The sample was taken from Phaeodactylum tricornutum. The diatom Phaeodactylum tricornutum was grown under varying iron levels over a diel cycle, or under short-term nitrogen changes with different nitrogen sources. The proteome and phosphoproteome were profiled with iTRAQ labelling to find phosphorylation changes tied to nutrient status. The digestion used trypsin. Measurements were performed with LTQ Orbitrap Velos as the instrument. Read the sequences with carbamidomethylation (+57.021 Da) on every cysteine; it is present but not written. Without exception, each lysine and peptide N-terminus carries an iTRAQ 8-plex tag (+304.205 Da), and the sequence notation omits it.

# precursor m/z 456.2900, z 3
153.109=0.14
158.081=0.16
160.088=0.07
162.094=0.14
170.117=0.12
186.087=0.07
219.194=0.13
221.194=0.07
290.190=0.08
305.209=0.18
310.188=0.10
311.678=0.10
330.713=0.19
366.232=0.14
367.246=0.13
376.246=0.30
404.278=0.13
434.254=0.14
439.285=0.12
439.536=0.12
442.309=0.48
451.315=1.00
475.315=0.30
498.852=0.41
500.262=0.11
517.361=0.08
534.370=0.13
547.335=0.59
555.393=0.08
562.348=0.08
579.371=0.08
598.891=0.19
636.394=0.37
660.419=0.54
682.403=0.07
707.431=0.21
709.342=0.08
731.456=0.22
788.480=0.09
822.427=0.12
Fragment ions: 451.315 [y1 +K]; 579.371 [y2 +Q]; 290.190 [y2^2+]; 636.394 [y3 +G]; 707.431 [y4 +A]; 434.254 [b1 +E]; 547.335 [b2 +L]; 660.419 [b3 +L]; 731.456 [b4 +A]; 788.480 [b5 +G]; 562.348 [y2-NH3]; 310.188 [y3-NH3^2+]; 186.087 [GQ internal]; 305.209 [tag ion]
Top hit: ELLAGQK
Reliability: secure
PTMs: only the fixed ones; Calculated monoisotopic mass: 1365.8441 Da; Error: +3.0 ppm; Bond coverage: 6 of 6; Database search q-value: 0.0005; Protein: Uncharacterized protein (PTTT1_LOCUS27244, A0A8J9X4R9); Location: 26-32; Species: Phaeodactylum tricornutum